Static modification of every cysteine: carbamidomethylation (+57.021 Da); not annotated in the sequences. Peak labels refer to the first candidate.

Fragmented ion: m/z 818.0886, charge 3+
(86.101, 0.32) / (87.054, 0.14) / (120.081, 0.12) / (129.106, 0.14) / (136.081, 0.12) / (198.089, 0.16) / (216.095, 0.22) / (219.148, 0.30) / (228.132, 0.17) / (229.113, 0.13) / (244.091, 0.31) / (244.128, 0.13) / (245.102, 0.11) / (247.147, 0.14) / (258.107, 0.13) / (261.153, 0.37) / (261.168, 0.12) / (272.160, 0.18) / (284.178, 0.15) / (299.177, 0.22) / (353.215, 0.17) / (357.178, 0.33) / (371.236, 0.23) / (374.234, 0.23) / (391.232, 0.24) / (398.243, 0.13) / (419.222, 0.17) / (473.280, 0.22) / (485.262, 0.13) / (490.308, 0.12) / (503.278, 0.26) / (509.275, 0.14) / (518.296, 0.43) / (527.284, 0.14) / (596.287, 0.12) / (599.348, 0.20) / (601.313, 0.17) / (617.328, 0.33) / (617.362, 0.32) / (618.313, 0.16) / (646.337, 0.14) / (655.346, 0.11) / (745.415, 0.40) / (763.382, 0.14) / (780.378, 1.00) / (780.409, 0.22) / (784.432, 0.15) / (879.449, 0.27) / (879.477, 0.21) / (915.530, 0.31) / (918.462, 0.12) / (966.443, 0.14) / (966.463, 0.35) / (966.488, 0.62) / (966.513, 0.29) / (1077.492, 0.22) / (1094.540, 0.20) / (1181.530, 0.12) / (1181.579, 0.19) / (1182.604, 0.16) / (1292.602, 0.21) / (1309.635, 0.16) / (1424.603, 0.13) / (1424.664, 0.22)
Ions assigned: {"261.153": "y2", "374.234": "y3", "503.278": "y4", "617.328": "y5", "780.378": "y6", "879.449": "y7", "966.488": "y8", "1094.540": "y9", "1181.579": "y10", "1309.635": "y11", "1424.664": "y12", "918.462": "y16^2", "247.147": "b2", "518.296": "b5", "617.362": "b6", "745.415": "b7", "915.530": "b9", "244.128": "y2-NH3", "1292.602": "y11-NH3", "599.348": "b6-H2O", "784.432": "b8-H2O", "219.148": "a2", "216.095": "internal QS", "228.132": "internal VQ", "244.091": "internal DQ", "272.160": "internal TGL", "357.178": "internal IDQ", "87.054": "imm N", "120.081": "imm F"}
Best candidate: VFTGLVQGIIDQSQSVYNELNK
Est. probability: 0.99
Next best: none close
PTMs: none | Formula: C109H174N28O36 | Monoisotopic mass: 2451.2646 Da | Error: -8.4 ppm | Protein: Adhesin (alpA, A0PAR8) | Residues: 257-278 | Measured neutral mass: 2451.244 Da | Specificity: one end was not made by the enzyme | Stretches of unproven order: V1-F2, T3-L5, G8-I9, N21-K22

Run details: The sample: organism: Helicobacter pylori. Enzymatic digestion was performed using trypsin.